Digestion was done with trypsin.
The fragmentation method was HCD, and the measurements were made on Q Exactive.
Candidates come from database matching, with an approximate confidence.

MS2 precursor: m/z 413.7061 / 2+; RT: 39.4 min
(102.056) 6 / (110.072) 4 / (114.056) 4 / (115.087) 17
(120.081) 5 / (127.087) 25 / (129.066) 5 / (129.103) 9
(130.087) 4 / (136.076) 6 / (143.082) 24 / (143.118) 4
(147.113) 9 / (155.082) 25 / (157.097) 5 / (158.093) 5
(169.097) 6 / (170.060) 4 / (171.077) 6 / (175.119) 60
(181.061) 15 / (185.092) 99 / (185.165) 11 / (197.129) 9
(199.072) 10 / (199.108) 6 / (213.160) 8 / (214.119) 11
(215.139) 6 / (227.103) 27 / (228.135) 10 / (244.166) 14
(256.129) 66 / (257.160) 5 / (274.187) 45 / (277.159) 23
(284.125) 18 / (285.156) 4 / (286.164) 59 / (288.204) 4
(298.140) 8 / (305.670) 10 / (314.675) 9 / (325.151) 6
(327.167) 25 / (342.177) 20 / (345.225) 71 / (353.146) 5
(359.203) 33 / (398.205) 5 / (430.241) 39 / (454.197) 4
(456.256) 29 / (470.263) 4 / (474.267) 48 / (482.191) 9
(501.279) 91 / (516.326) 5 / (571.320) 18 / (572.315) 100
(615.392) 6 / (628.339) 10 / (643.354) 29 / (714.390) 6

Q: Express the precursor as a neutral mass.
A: It comes to 825.398 Da, via (m/z − 1.00728) × 2.

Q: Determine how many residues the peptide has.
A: 8 amino acid residues.

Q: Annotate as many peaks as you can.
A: 345.225 [y3], 175.119 [y1], 286.164 [y5++], 474.267 [y4], 274.187 [y2], 456.256 [y4-H2O], 277.159 [y5-H2O++], 571.320 [y5], 284.125 [internal GPE], 181.061 [b2-H2O], 199.072 [b2], 628.339 [y6], 305.670 [y6-H2O++], 482.191 [b5], 314.675 [y6++], 298.140 [internal PEA], 102.056 [imm. E], 171.077 [a2], 325.151 [a4], 158.093 [y1-NH3], 353.146 [b4], 257.160 [y2-NH3], 454.197 [a5]

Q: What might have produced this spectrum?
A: [Gln->pyro-Glu]-QSGPEAVR (99%)